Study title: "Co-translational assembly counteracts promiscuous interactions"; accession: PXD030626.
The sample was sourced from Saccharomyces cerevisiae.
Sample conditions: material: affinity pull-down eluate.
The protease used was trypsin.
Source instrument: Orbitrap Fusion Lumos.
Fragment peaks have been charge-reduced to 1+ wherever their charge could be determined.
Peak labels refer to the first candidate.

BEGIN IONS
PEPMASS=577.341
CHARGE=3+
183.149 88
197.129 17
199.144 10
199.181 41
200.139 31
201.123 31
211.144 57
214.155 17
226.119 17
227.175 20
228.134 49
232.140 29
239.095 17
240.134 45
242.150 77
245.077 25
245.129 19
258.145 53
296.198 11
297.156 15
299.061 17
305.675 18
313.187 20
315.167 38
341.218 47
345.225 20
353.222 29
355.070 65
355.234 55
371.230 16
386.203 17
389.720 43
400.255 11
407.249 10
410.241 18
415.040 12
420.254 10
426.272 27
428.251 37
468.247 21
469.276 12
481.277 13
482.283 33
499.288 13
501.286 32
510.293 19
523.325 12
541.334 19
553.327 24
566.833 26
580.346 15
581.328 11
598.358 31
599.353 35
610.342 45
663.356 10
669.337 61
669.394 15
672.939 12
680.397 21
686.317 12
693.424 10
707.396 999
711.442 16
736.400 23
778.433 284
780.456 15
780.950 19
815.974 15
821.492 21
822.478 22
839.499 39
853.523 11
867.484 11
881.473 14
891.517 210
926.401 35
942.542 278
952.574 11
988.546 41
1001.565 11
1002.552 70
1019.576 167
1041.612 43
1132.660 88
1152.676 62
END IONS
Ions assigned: 232.140: y2, 345.225: y3, 482.283: y4, 553.327: y5, 610.342: y6, 305.675: y6²⁺, 707.396: y7, 778.433: y8, 389.720: y8²⁺, 891.517: y9, 1019.576: y10, 510.293: y10²⁺, 1132.660: y11, 566.833: y11²⁺, 680.397: y13²⁺, 780.456: y15²⁺, 815.974: y16²⁺, 258.145: b3, 371.230: b4, 598.358: b6, 711.442: b7, 839.499: b8, 1002.552: y10-NH3, 240.134: b3-H2O, 353.222: b4-H2O, 468.247: b5-NH3, 580.346: b6-H2O, 581.328: b6-NH3, 693.424: b7-H2O, 821.492: b8-H2O, 822.478: b8-NH3, 199.181: int LL-CO, 200.139: int LN-CO, 201.123: int SL, 214.155: int LQ-CO, 226.119: int APG, 227.175: int LL, 228.134: int LN, 242.150: int LQ, 297.156: int APGA, 313.187: int QLA, 315.167: int SLN, 341.218: int LNL, 355.234: int LLQ, 386.203: int ASLN, 410.241: int QLAP, 426.272: int LQLA, 428.251: int SLNL, 469.276: int NLLQ, 780.950: y15²⁺ isotope
Leading candidate: VASLNLLQLAPGAHLGR
Est. probability: 0.99
Theoretical neutral mass: 1728.9999 Da
Matched intensity: 73%
Peptide ends: one end was not made by the enzyme
Order not fixed by the main ion series: N5-L6, G16-R17